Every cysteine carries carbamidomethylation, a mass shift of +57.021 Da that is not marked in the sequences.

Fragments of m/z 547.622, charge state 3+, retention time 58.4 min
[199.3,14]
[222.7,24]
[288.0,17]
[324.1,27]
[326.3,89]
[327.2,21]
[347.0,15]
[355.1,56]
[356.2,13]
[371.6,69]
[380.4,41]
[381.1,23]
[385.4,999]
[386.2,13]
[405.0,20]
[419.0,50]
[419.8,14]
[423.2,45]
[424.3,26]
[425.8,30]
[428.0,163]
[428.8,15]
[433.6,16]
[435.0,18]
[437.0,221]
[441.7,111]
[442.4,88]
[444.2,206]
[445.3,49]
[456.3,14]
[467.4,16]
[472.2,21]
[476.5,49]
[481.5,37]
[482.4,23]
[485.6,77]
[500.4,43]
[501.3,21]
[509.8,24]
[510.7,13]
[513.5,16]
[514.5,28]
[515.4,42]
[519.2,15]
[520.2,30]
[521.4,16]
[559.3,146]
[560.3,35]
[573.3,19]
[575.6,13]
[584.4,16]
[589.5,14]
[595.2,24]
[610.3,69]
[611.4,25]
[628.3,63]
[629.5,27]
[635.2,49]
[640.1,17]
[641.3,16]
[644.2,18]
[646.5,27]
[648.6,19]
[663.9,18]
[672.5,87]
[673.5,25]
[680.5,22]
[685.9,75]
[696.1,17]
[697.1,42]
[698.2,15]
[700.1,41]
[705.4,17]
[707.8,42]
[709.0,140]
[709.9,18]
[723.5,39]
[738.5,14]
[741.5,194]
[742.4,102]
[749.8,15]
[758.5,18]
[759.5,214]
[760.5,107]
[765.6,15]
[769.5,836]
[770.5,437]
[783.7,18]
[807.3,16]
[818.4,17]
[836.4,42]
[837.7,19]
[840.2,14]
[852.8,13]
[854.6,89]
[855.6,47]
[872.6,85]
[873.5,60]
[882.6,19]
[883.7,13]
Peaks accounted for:
mz,ion
385.4,y7^2
769.5,y7
770.5,y7 M+1
437.0,b9^2
759.5,b8
444.2,y4
741.5,b8-H2O
428.0,b9-H2O^2
559.3,y5
441.7,y8^2
760.5,b8 M+1
742.4,b8-H2O M+1
854.6,b9-H2O
672.5,y6
872.6,b9
873.5,b9 M+1
445.3,y4 M+1
855.6,b9-H2O M+1
560.3,y5 M+1
646.5,b7
673.5,y6 M+1
Best hit: EAATSSVLLPLDPGDR
Match probability: 99%
Modifications: none | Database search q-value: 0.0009 | Neutral mass: 1639.844 Da | Residues whose order the peaks leave open: E1-V7, P13-R16

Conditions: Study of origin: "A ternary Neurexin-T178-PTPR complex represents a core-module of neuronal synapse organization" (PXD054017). Species in the dataset: Mus musculus and Rattus norvegicus. Sample details: material: brain membrane fraction; treatment: affinity purification with anti-NRX1-3; method: Orbitrap Elite, CID top10. Peptides were generated by digestion with trypsin. Ions fragmented via CID. Fragment m/z values are accurate only to about 0.5.